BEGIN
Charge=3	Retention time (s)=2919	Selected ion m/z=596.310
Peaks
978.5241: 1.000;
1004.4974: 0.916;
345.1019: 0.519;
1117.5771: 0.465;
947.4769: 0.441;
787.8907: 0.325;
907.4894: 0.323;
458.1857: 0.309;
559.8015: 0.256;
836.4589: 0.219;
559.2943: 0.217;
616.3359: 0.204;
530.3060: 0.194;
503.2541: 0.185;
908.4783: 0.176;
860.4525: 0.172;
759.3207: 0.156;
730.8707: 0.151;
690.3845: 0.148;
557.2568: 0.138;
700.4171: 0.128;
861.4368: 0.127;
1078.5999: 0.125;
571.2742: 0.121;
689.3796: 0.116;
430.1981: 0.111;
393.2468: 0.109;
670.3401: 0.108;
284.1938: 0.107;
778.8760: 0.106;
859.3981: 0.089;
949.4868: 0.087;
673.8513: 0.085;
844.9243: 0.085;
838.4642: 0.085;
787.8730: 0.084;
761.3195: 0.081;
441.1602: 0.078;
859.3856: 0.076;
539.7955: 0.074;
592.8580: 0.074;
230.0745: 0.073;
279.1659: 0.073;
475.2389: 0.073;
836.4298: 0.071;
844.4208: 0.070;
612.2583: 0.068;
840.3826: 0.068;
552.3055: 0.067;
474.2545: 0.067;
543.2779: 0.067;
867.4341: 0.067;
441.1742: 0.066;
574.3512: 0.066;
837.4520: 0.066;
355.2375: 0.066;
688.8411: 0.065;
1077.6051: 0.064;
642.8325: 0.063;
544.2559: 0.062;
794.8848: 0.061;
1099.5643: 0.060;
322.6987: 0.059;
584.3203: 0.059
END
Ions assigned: 1004.4974: y9 | 345.1019: internal-DND | 1117.5771: y10 | 947.4769: y8 | 787.8907: y14(2+) | 458.1857: internal-IDND | 559.2943: y10(2+) | 530.3060: y4 | 860.4525: y7 | 557.2568: b5 | 700.4171: y6 | 393.2468: y3 | 670.3401: b6 | 778.8760: y14-H2O(2+) | 844.9243: y15(2+) isotope | 844.4208: y15(2+) | 688.8411: b13-H2O(2+) | 1099.5643: y10-H2O
Matches:
- VIDNDLLGSC(+57.02)GLHFVK [0.99]
Modified residues: carbamidomethylation on C10; Theoretical neutral mass: 1785.9084 Da; Cleavages seen: 10 of 15; Species: Candidatus Lokiarchaeum; Order taken from the database: D3-D5, G11-L12, F14-K16

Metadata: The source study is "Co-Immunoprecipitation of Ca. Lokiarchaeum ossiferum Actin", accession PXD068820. Sample organism: Candidatus Lokiarchaeum ossiferum. Sample details: material: formaldehyde-crosslinked cell lysate; treatment: anti-Lokiactin antibody pull-down; extract: immunoprecipitation, on-bead digest. Digest: trypsin. The mass spectrometer was timsTOF HT.